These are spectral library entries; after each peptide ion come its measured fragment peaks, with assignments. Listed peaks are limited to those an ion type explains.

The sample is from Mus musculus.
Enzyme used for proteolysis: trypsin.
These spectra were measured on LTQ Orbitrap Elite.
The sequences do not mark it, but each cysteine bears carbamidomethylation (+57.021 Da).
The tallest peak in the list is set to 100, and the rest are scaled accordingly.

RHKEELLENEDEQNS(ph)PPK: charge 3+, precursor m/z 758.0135
110.069 10 H immonium
129.102 88 y1-H2O
226.155 38 y2-H2O
244.166 32 y2
294.167 19 b2
341.219 100 y3
388.215 20 b6-H2O++
453.762 33 b7++
518.283 39 b8++
575.306 35 b9++
639.826 20 b10++
680.351 30 b5
697.340 26 b11++
725.354 48 parent-H3PO4+++
752.339 20 parent-NH3+++
793.432 29 b6
917.421 22 b15-H3PO4++
994.389 28 y8
1035.558 18 b8
Match confidence: high